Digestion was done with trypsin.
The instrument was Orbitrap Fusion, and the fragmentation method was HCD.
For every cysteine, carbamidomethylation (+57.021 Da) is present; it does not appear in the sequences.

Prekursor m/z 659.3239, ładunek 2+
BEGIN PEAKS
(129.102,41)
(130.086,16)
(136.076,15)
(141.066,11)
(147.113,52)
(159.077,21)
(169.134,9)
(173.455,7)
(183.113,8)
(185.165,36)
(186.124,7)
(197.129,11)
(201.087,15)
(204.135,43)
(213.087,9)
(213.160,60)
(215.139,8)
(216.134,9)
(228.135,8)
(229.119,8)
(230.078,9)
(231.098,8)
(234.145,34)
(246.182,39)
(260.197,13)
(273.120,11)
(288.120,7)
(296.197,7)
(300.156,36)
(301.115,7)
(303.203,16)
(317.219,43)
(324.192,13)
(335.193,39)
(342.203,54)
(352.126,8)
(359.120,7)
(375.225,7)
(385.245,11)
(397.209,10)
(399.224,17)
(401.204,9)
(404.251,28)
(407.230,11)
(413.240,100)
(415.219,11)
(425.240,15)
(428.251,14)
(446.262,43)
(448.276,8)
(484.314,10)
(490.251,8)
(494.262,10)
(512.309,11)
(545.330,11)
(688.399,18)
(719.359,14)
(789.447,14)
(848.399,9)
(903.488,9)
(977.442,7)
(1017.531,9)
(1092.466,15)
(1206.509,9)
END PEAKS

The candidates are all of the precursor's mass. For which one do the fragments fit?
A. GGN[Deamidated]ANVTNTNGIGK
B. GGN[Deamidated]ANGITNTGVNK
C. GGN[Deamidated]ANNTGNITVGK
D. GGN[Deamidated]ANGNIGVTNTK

Option C: GGN[Deamidated]ANNTGNITVGK. Totals of matched b and y ions: 7 for A, 5 for B, 10 for C and 5 for D.

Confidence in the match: 0.98
Ions assigned: y1-H2O = 129.102, y1-NH3 = 130.086, y1 = 147.113, y2-H2O = 186.124, y2 = 204.135, b3 = 230.078, a4 = 273.120, b4 = 301.115, y3 = 303.203, y4 = 404.251, y7 = 688.399, y8 = 789.447, y9 = 903.488, y10 = 1017.531